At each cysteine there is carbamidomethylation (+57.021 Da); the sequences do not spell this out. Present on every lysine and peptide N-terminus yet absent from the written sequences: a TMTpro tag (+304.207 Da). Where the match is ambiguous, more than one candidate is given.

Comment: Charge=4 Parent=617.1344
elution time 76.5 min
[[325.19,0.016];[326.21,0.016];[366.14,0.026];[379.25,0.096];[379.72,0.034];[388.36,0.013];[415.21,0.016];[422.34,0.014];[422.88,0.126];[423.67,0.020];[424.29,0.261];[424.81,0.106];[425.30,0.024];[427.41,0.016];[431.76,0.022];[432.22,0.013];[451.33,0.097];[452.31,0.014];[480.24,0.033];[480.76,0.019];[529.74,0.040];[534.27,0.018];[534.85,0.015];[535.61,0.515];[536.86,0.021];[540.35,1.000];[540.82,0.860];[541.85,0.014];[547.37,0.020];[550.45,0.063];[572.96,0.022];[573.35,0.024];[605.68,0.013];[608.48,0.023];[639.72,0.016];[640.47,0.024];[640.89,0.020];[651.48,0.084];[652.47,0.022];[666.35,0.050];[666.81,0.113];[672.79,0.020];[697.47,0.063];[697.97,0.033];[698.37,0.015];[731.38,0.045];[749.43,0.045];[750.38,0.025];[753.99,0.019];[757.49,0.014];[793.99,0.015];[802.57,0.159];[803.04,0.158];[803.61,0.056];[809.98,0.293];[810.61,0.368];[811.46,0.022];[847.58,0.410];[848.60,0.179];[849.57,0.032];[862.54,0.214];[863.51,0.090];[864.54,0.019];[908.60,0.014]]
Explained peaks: 424.29 (y5^2) | 451.33 (y1) | 452.31 (y1 M+1) | 535.61 (y9^3) | 536.86 (b7^2) | 550.45 (y2) | 651.48 (y3) | 652.47 (y3 M+1) | 697.47 (y7^2) | 731.38 (b4-H2O) | 749.43 (b4) | 750.38 (b4 M+1) | 802.57 (y9^2) | 809.98 (b9^2) | 847.58 (y5) | 848.60 (y5 M+1) | 862.54 (b5) | 863.51 (b5 M+1)
Leading candidate: DEVTLPLNKPVTVK
P(correct): 0.99
Mods: only the fixed ones
Chemical formula: C94[13C]21H196N20[15N]6O31
Matched intensity: 42%
Source protein: Outer membrane stress sensor protease DegS (KY5_2774, A0A291Q840)
Residues: 719-732

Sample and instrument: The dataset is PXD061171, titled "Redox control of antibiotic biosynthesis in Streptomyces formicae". Biological source: Streptomyces formicae. Recorded for this sample: material: whole-cell biomass; medium: SFM agar; time: 5 days growth. Digestion protease: trypsin. Note that the data were acquired on Orbitrap Eclipse with CID fragmentation. The fragment scans are low resolution (about ±0.5 m/z).